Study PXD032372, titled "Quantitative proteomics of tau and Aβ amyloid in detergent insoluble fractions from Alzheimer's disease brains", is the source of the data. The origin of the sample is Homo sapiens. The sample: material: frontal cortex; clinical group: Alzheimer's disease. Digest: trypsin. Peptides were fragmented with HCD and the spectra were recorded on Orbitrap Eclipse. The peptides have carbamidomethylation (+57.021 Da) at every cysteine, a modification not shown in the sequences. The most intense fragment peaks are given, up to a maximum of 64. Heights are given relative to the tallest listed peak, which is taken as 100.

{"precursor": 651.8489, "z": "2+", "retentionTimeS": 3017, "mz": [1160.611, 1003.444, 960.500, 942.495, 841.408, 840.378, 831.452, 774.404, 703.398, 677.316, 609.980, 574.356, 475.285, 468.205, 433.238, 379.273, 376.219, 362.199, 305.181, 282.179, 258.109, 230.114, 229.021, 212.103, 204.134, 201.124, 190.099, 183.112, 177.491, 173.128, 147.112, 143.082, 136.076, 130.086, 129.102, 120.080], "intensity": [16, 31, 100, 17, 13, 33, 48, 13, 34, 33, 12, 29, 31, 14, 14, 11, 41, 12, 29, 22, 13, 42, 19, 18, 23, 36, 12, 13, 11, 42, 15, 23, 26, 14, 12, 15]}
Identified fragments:
147.11	y(1) +K
204.13	y(2) +G
305.18	y(3) +T
376.22	y(4) +A
475.29	y(5) +V
574.36	y(6) +V
703.40	y(7) +E
831.45	y(8) +Q
960.50	y(9) +E
1160.61	y(11) +SL
143.08	b(2) +AA
230.11	b(3) +S
129.10	y(1)-H2O
130.09	y(1)-NH3
942.50	y(9)-H2O
212.10	b(3)-H2O
173.13	internal-SL-CO
183.11	internal-SL-H2O
201.12	internal-SL
258.11	internal-EQ
Plausible peptides: {"AASLEQEVVATGK": 0.99}
Mods: none | Mass error: +0.4 ppm | From protein: Ankyrin repeat domain-containing protein 24 (ANKRD24, Q8TF21) | Position in protein: 933-945 | Species: Homo sapiens